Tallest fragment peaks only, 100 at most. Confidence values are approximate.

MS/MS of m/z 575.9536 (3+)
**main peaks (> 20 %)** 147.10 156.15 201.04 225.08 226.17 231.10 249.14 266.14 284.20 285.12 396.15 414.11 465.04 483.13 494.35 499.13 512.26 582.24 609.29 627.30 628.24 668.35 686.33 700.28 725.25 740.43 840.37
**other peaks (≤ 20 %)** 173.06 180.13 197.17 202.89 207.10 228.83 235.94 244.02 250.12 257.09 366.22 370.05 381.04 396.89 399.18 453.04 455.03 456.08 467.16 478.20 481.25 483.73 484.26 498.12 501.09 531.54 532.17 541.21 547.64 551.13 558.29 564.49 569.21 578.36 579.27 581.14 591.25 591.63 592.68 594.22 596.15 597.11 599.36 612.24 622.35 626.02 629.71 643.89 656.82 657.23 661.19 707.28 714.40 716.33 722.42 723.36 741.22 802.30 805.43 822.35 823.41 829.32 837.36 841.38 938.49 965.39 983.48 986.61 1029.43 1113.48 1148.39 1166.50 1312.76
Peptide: EFHSLEDKLDLDHK
Assignment confidence: 0.99
Close rivals: none found
PTMs: none | Formula: C76H116N20O26 | Calculated mass: 1724.8370 Da | Precursor mass error: +1.2 ppm | Matched intensity: 34% | Stretches of unproven order: E1-H3, S4-E6, D7-K8
Labelled peaks: 147.10 = y1+, 249.14 = a2+, 266.14 = y2-H2O+, 284.20 = y2+, 396.15 = b3-H2O+, 399.18 = y3+, 414.11 = b3+, 512.26 = y4+, 609.29 = y5-H2O+, 627.30 = y5+, 628.24 = y5+ isotope, 656.82 = y11++, 725.25 = y12++ or b6-H2O+, 740.43 = y6+, 840.37 = b7-H2O+, 841.38 = b7-H2O+ isotope, 983.48 = y8+, 1312.76 = y11+

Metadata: Cleaved with trypsin. Peptides were fragmented with HCD. Fragment masses are of low resolution, good to about 0.5 m/z.